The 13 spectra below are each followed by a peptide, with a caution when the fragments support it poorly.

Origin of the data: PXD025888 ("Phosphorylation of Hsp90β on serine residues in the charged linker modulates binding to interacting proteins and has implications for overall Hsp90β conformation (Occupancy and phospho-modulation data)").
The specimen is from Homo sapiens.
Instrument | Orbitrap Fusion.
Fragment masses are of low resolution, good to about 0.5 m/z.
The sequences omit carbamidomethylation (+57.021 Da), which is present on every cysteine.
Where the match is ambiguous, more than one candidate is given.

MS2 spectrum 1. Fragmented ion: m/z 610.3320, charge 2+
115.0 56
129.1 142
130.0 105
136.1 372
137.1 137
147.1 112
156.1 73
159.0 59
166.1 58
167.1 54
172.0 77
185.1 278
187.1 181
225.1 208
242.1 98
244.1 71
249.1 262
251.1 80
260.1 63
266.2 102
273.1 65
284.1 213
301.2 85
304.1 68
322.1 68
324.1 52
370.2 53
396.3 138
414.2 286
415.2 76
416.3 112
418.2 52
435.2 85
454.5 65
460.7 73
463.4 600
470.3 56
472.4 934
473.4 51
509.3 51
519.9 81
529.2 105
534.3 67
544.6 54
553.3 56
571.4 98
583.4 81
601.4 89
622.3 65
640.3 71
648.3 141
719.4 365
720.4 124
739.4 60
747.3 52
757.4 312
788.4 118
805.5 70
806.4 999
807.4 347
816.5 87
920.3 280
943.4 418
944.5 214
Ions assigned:
  185.1 y1 +R[+10.0083]
  322.1 y2 +H
  435.2 y3 +L
  534.3 y4 +V
  648.3 y5 +N
  719.4 y6 +A
  806.4 y7 +S
  943.4 y8 +H
  472.4 y8^2
  529.2 y9^2 +I
  414.2 b3 +YIH
  304.1 y2-18
  418.2 y3-17
  788.4 y7-18
  463.4 y8-18^2
  519.9 y9-18^2
  260.1 b2-17
  396.3 b3-18
  249.1 a2
  601.4 p-18^2
  415.2 b3+i
  720.4 y6+i
  807.4 y7+i
  944.5 y8+i
Proposed sequence: YIHSANVLHR[+10.0083]
Chance of being right: 99%

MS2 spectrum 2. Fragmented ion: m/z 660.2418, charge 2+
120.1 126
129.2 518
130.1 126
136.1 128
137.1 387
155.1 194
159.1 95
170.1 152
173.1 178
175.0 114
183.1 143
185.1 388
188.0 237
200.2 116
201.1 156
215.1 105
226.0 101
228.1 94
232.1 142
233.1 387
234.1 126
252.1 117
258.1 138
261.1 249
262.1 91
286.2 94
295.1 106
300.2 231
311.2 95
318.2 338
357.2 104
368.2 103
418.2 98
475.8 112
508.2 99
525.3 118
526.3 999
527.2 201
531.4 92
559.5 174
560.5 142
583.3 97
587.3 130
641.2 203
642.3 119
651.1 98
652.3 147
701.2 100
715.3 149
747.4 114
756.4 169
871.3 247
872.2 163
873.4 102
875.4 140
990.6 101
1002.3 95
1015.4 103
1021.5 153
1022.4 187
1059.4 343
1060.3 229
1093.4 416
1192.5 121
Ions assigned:
  185.1 y1 +R[+10.0083]
  300.2 y2 +D
  526.3 y4 +PE
  641.2 y5 +D
  756.4 y6 +D
  871.3 y7 +D
  1059.4 y9 +GM
  261.1 b2 +ME
  318.2 b3 +G
  233.1 a2
  1002.3 y8 or b9-18
  527.2 y4+i
  872.2 y7+i
  1060.3 y9+i
Proposed sequence: MEGMDDDPEDR[+10.0083]
Chance of being right: 99%
Species: Homo sapiens

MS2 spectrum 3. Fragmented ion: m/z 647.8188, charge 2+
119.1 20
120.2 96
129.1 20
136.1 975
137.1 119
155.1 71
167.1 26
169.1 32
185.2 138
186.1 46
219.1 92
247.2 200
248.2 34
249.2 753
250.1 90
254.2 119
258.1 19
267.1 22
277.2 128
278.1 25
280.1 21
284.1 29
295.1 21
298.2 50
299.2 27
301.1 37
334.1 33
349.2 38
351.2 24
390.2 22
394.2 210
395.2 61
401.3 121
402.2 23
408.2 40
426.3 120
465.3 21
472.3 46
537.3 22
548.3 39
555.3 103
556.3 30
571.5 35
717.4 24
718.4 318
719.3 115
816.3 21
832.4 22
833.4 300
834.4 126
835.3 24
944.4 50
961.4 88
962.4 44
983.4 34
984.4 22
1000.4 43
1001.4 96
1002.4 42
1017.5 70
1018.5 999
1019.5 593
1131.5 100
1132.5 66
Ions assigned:
  185.2 y1 +R[+10.0083]
  298.2 y2 +L
  426.3 y3 +Q
  555.3 y4 +E
  718.4 y5 +Y
  833.4 y6 +D
  961.4 y7 +Q
  1018.5 y8 +G
  1131.5 y9 +L
  277.2 b2 +YL
  334.1 b3 +G
  167.1 y1-18
  280.1 y2-18
  537.3 y4-18
  816.3 y6-17
  944.4 y7-17
  1000.4 y8-18
  1001.4 y8-17
  249.2 a2
  556.3 y4+i
  719.3 y5+i
  834.4 y6+i
  962.4 y7+i
  1002.4 y8-17+i
  1019.5 y8+i
  1132.5 y9+i
Proposed sequence: YLGQDYEQLR[+10.0083]
Chance of being right: 99%
Species: Homo sapiens

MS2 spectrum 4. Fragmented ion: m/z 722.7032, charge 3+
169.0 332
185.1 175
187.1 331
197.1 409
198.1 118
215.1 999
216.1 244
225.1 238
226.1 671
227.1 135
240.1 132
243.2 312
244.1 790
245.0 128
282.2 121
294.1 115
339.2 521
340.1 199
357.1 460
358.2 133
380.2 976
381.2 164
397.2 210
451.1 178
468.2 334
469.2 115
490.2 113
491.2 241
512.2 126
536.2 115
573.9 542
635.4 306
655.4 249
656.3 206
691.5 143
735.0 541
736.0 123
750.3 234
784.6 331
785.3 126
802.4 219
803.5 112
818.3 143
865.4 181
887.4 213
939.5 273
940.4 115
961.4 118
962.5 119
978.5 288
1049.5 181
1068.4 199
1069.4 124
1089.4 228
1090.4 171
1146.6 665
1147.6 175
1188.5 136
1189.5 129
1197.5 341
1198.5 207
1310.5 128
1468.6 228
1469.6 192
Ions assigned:
  380.2 y3 +PQK[+8.0142]
  655.4 y5 +FQ
  802.4 y6 +F
  939.5 y7 +H
  1068.4 y8 +E
  1197.5 y9 +E
  1310.5 y10 +I
  691.5 y11^2 +A
  1468.6 y12 +S
  735.0 y12^2
  784.6 y13^2 +V
  962.5 y16^2 +NEL
  243.2 b2 +EL
  357.1 b3 +N
  491.2 y4-17
  225.1 b2-18
  339.2 b3-18
  468.2 b4-18
  215.1 a2
  490.2 y4-18 or y12^3
  358.2 b3+i
  381.2 y3+i
  469.2 b4-18+i
  803.5 y6+i
  940.4 y7+i
  1069.4 y8+i
  1198.5 y9+i
  1469.6 y12+i
Proposed sequence: ELNELVSAIEEHFFQPQK[+8.0142]
Chance of being right: 99%
Species: Homo sapiens

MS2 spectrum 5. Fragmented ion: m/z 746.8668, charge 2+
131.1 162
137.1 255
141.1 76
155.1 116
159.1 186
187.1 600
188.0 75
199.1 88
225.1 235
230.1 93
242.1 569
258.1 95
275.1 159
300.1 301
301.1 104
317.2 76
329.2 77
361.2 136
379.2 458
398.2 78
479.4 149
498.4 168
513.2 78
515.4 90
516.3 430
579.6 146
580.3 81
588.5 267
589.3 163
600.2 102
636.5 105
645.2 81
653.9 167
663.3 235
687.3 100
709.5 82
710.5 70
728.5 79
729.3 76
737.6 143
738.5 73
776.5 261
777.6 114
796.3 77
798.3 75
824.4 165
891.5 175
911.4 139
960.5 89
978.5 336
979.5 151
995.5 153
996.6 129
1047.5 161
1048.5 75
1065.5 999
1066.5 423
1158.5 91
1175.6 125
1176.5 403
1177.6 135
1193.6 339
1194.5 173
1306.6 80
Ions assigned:
  155.1 y1 +K[+8.0142]
  242.1 y2 +S
  379.2 y3 +H
  516.3 y4 +H
  663.3 y5 +F
  776.5 y6 +L
  891.5 y7 +D
  978.5 y8 +S
  1065.5 y9 +S
  1193.6 y10 +Q
  1306.6 y11 +L
  653.9 y11^2
  187.1 b2 +GE
  300.1 b3 +L
  515.4 b5 +QS
  137.1 y1-18
  225.1 y2-17
  361.2 y3-18
  1047.5 y9-18
  1175.6 y10-18
  1176.5 y10-17
  709.5 y12-18^2
  159.1 a2
  498.4 y4-18 or b5-17
  960.5 y8-18 or b9-17
  777.6 y6+i
  979.5 y8+i
  1066.5 y9+i
  1177.6 y10-17+i
  1194.5 y10+i
Proposed sequence: GELQSSDLFHHSK[+8.0142]
Chance of being right: 99%
Species: Homo sapiens

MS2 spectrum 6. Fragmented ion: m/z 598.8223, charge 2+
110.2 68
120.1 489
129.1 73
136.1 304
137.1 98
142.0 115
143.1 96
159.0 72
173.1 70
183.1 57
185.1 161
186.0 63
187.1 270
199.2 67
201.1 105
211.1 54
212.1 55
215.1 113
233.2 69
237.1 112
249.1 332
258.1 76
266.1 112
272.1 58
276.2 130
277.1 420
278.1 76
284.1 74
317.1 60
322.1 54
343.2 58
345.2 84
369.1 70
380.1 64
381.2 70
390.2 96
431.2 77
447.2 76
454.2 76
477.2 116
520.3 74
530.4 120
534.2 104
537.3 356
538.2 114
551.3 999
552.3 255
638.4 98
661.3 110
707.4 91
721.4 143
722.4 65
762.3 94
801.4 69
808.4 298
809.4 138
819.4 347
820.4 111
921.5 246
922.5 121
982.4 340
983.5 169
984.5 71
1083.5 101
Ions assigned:
  185.1 y1 +R[+10.0083]
  284.1 y2 +V
  431.2 y3 +F
  530.4 y4 +V
  661.3 y5 +M
  762.3 y6 +T
  819.4 y7 +G
  982.4 y8 +Y
  1083.5 y9 +T
  215.1 b2 +LT
  266.1 y2-18
  801.4 y7-18
  187.1 a2
  120.1 imm(F)
  136.1 imm(Y)
  820.4 y7+i
  983.5 y8+i
Proposed sequence: LTYGTMVFVR[+10.0083]
Chance of being right: 99%
Species: Homo sapiens

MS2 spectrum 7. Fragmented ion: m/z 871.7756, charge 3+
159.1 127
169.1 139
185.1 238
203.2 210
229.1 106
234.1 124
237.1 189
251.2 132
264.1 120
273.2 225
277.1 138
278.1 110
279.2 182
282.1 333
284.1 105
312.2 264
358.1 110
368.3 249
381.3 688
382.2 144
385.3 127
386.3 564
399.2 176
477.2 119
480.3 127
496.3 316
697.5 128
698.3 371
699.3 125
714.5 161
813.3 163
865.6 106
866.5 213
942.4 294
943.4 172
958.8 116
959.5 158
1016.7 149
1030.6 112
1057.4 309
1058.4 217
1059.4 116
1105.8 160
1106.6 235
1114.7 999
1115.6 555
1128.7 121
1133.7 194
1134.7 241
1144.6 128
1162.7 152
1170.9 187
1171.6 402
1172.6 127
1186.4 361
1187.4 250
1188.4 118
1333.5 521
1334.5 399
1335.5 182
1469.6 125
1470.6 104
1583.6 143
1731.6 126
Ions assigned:
  185.1 y1 +R[+10.0083]
  282.1 y2 +P
  381.3 y3 +V
  496.3 y4 +D
  698.3 y6 +SD
  813.3 y7 +D
  942.4 y8 +E
  1057.4 y9 +D
  1186.4 y10 +E
  1333.5 y11 +F
  1469.6 y12 +K[+8.0142]
  1583.6 y13 +N
  1016.7 y17^2
  1114.7 y19^2 +PV
  1170.9 y20^2 +L
  273.2 b2 +K[+8.0142]K[+8.0142]
  386.3 b3 +L
  697.5 b6 +PVD
  1030.6 b9 +SVF
  1144.6 b10 +N
  714.5 b12^2 +K[+8.0142]F
  264.1 y2-18
  368.3 b3-18
  958.8 b16^2 or y16^2
  382.2 y3+i
  699.3 y6+i
  943.4 y8+i
  1058.4 y9+i
  1187.4 y10+i
  1334.5 y11+i
  1470.6 y12+i
Proposed sequence: K[+8.0142]K[+8.0142]LPVDSVFNK[+8.0142]FEDEDSDDVPR[+10.0083]
Chance of being right: 99%
Species: Homo sapiens

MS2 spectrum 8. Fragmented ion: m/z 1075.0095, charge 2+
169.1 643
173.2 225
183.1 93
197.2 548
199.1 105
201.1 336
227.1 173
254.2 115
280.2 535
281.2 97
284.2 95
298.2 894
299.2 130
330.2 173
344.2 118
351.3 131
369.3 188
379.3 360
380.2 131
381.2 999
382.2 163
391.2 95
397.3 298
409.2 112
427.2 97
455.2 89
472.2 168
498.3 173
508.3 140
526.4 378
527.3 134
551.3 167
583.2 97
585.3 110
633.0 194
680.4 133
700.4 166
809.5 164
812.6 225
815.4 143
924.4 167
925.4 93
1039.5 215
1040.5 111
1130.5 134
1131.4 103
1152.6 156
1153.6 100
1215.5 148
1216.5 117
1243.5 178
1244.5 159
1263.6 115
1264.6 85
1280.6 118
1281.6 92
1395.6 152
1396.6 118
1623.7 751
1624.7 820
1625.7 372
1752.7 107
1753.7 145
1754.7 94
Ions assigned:
  284.2 y2 +EK[+8.0142]
  381.2 y3 +P
  551.3 y5 +GL
  680.4 y6 +E
  809.5 y7 +E
  924.4 y8 +D
  1039.5 y9 +D
  1152.6 y10 +L
  1280.6 y11 +Q
  1395.6 y12 +D
  1623.7 y14 +PM
  812.6 y14^2
  1752.7 y15 +E
  197.2 b2 +PV
  298.2 b3 +T
  397.3 b4 +V
  526.4 b5 +E
  1263.6 y11-17
  280.2 b3-18
  379.3 b4-18
  508.3 b5-18
  169.1 a2
  369.3 a4
  498.3 a5
  380.2 b4-18+i
  382.2 y3+i
  527.3 b5+i
  925.4 y8+i
  1040.5 y9+i
  1153.6 y10+i
  1264.6 y11-17+i
  1281.6 y11+i
  1396.6 y12+i
  1624.7 y14+i
Proposed sequence: PVTVEPMDQLDDEEGLPEK[+8.0142]
Chance of being right: 99%
Species: Homo sapiens

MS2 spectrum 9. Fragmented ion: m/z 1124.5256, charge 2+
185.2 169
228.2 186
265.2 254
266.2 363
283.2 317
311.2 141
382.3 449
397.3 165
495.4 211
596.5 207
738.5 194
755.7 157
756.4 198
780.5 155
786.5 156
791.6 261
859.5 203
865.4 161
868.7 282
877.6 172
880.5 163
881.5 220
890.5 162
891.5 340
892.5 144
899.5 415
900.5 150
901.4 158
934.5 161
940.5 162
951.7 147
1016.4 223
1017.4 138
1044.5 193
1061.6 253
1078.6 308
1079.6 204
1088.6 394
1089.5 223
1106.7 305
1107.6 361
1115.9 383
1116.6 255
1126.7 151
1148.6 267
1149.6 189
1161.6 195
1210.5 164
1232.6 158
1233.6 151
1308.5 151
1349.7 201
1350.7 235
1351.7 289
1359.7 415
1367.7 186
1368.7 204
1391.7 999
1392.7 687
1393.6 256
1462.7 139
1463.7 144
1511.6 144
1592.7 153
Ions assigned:
  283.2 y2 +QK[+8.0142]
  382.3 y3 +V
  495.4 y4 +I
  596.5 y5 +T
  738.5 y7 +AA
  940.5 y9 +SD
  1232.6 y11 +YE
  1462.7 y13 +DD
  951.7 y17^2
  786.5 b8
  901.4 b9 +D
  1016.4 b10 +D
  1308.5 b12 +YE
  791.6 b15^2 +SDA
  877.6 b17^2 +AT
  265.2 y2-18
  266.2 y2-17
  228.2 b3-18
  1161.6 b11-18
  1115.9 p-18^2
  1017.4 b10+i
  1233.6 y11+i
  1463.7 y13+i
Proposed sequence: TGSTSSK[+8.0142]EDDYESDAATIVQK[+8.0142]
Chance of being right: 99%
Species: Homo sapiens

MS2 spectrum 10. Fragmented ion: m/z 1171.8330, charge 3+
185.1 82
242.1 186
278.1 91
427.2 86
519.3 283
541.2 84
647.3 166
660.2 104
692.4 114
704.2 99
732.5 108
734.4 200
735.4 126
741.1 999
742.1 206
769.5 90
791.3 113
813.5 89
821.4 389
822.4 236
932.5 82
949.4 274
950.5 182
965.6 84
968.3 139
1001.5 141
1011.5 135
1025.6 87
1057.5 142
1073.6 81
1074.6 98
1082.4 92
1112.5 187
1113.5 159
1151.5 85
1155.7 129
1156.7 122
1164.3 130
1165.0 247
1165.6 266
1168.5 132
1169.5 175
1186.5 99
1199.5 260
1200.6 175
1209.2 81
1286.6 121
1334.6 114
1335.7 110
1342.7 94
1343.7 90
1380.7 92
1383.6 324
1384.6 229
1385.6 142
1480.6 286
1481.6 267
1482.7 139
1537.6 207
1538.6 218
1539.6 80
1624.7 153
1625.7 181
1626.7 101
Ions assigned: no assignments
Proposed sequence: no confident match

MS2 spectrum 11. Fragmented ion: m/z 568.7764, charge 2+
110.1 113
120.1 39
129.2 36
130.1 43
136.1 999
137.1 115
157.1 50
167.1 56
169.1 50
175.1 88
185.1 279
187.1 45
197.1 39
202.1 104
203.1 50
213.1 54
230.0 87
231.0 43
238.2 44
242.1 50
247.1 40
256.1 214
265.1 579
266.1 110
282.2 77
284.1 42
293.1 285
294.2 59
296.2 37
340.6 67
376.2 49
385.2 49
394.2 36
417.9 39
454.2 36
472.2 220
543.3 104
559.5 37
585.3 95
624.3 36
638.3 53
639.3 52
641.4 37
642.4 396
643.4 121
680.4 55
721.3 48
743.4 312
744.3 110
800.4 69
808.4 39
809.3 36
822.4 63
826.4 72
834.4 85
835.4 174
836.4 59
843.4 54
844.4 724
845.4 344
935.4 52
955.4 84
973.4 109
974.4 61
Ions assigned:
  185.1 y1 +R[+10.0083]
  256.1 y2 +A
  385.2 y3 +E
  472.2 y4 +S
  585.3 y5 +L
  642.4 y6 +G
  743.4 y7 +T
  844.4 y8 +T
  973.4 y9 +E
  293.1 b2 +YE
  394.2 b3 +T
  167.1 y1-18
  238.2 y2-18
  454.2 y4-18
  624.3 y6-18
  826.4 y8-18
  955.4 y9-18
  376.2 b3-18
  265.1 a2
  643.4 y6+i
  744.3 y7+i
  845.4 y8+i
  974.4 y9+i
Proposed sequence: YETTGLSEAR[+10.0083]
Chance of being right: 99%
Species: Homo sapiens

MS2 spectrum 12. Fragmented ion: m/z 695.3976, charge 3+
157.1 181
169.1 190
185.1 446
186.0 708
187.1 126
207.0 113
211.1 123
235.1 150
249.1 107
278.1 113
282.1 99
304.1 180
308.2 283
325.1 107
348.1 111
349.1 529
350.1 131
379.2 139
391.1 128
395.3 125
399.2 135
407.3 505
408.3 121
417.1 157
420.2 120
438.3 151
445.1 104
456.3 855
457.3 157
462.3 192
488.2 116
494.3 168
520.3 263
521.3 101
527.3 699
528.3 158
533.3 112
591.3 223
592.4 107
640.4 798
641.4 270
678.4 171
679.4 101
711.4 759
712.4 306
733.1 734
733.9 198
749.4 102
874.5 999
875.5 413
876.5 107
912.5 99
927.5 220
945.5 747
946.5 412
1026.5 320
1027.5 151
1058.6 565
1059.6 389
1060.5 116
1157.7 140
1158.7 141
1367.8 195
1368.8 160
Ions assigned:
  185.1 y1 +R[+10.0083]
  399.2 y3 +TI
  456.3 y4 +G
  527.3 y5 +A
  640.4 y6 +I
  711.4 y7 +A
  874.5 y8 +Y
  945.5 y9 +A
  1058.6 y10 +I
  1157.7 y11 +V
  1367.8 y13 +PL
  733.1 y14^2 +P
  186.0 b2 +AN
  349.1 b3 +Y
  462.3 b4 +L
  533.3 b5 +A
  927.5 b9
  1026.5 b10 +V
  438.3 y4-18
  169.1 b2-17
  445.1 b4-17
  678.4 b13-18^2
  350.1 b3+i
  457.3 y4+i
  528.3 y5+i
  641.4 y6+i
  712.4 y7+i
  875.5 y8+i
  946.5 y9+i
  1027.5 b10+i
  1059.6 y10+i
  1368.8 y13+i
Proposed sequence: ANYLASPPLVIAYAIAGTIR[+10.0083]
Chance of being right: 99%
Species: Homo sapiens

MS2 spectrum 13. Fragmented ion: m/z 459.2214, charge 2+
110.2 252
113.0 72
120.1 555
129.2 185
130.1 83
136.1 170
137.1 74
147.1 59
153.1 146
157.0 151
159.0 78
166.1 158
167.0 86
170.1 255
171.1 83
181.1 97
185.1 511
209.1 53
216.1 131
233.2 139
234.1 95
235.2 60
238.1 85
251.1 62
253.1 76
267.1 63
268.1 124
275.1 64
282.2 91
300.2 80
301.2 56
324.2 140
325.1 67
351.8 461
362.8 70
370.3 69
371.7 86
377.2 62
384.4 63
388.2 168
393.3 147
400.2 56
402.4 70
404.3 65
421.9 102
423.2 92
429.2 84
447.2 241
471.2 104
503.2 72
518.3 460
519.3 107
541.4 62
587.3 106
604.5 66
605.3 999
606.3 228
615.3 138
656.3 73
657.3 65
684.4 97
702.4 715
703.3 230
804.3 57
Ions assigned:
  185.1 y1 +R[+10.0083]
  300.2 y2 +D
  447.2 y3 +F
  518.3 y4 +A
  605.3 y5 +S
  702.4 y6 +P
  351.8 y6^2
  402.4 y7^2 +T
  216.1 b3 +GGT
  400.2 b5 +PS
  471.2 b6 +A
  429.2 y3-18
  587.3 y5-18
  684.4 y6-18
  120.1 imm(F)
  519.3 y4+i
  606.3 y5+i
  703.3 y6+i
Proposed sequence: GGTPSAFDR[+10.0083]
Chance of being right: 99%